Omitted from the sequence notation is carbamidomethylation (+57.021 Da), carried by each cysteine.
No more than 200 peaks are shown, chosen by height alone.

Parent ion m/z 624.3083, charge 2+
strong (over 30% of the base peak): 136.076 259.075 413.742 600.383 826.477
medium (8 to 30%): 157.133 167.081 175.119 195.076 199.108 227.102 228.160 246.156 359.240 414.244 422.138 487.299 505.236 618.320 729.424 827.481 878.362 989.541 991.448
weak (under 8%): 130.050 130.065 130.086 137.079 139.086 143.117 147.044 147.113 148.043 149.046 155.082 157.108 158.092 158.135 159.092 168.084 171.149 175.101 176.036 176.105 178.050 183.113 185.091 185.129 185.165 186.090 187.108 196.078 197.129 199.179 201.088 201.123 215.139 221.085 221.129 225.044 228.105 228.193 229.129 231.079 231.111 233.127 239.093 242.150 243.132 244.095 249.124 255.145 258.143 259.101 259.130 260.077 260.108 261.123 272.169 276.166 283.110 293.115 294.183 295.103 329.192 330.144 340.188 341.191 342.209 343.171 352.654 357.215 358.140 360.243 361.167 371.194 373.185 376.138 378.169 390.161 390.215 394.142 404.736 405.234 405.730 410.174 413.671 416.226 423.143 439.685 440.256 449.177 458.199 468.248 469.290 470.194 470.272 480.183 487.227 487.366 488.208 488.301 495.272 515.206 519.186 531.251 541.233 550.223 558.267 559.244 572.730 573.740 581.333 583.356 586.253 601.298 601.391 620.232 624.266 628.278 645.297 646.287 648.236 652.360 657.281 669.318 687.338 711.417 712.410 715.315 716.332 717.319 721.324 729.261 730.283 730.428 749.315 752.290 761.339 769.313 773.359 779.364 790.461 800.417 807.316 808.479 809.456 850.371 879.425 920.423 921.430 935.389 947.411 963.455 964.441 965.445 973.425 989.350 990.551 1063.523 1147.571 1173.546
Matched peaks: y1 175.12 | y2 246.16 | y3 359.24 | y4 487.30 | y5 600.38 | y6 729.42 | y7 826.48 | y7++ 413.74 | y8 989.54 | y8++ 495.27 | b2 259.08 | b3 422.14 | b4 519.19 | b5 648.24 | y1-H2O 157.11 | y1-NH3 158.09 | y2-NH3 229.13 | y3-NH3 342.21 | y4-H2O 469.29 | y4-NH3 470.27 | y5-NH3 583.36 | y6-H2O 711.42 | y7-NH3 809.46 | y7-H2O++ 404.74 | b2-CH4SO 195.08 | b3-CH4SO 358.14 | a2 231.08 | a3 394.14 | internal-IA-CO 157.13 | internal-IA 185.13 | internal-PE-CO 199.11 | internal-EL-CO 215.14 | internal-PE 227.10 | internal-YP-CO 233.13 | internal-LQ 242.15 | internal-EL 243.13 | internal-YP 261.12 | internal-PEL 340.19 | internal-ELQ 371.19 | internal-PELQ 468.25 | Y immonium 136.08 | Y immonium iso1 137.08 | internal-IA-CO iso1 158.14 | b2-CH4SO iso1 196.08 | internal-PE iso1 228.11 | b2 iso1 260.08 | internal-PEL iso1 341.19 | y3 iso1 360.24 | y7-H2O++ iso1 405.23 | y7++ iso1 414.24 | b3 iso1 423.14 | y4 iso1 488.30 | y5 iso1 601.39 | y6 iso1 730.43 | y7 iso1 827.48 | y8 iso1 990.55
Peptide: (pyro)-QM(ox)YPELQIAR - secure
PTMs: cyclisation to pyroglutamate on the N-terminus and oxidation on M2
Elemental formula: C55H86N14O17S
Theoretical neutral mass: 1246.6016 Da
Precursor error: +0.4 ppm
From protein: Amyloid beta precursor like protein 1 (APLP1, P51693)
Protein positions: 97-106
Measured neutral mass: 1246.602 Da

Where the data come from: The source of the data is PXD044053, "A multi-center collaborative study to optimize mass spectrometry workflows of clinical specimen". Organism: Homo sapiens. The digest was prepared with trypsin. Ions fragmented via HCD.